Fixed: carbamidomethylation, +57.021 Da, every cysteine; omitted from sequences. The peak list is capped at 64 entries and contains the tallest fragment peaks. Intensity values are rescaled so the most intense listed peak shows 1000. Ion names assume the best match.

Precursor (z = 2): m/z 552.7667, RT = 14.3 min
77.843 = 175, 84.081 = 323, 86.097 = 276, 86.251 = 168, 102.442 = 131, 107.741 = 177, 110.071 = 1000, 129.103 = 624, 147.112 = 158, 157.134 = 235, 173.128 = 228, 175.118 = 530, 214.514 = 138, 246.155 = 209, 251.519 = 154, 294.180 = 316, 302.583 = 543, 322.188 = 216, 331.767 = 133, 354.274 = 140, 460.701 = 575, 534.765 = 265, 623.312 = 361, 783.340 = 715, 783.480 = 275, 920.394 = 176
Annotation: immonium L/I = 86.10; immonium H = 110.07; a2 = 157.13; y1 = 175.12; y2 = 246.16; b3 = 322.19; y7²⁺ = 460.70; y5 = 623.31; y6 = 783.34; y7 = 920.39
Hits:
1. ALHCFTEAR	almost certain, 99%
PTMs: only the fixed ones | Molecular formula: C47H73N15O14S | Calculated mass: 1103.5182 Da | Error: +0.6 ppm | Share of listed intensity explained: 52% | Bond coverage: 5 of 8 | Source protein: Galactokinase (ASPBRDRAFT_125845, A0A1L9UJQ8) | Organism: Aspergillus brasiliensis | Precursor neutral mass: 1103.519 Da | Residues whose order the peaks leave open: A1-L2, F5-E7

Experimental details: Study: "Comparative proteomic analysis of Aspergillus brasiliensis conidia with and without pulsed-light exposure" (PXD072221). Organism: Aspergillus brasiliensis CBS 101740. Cleaved with trypsin. Spectra from Q Exactive HF.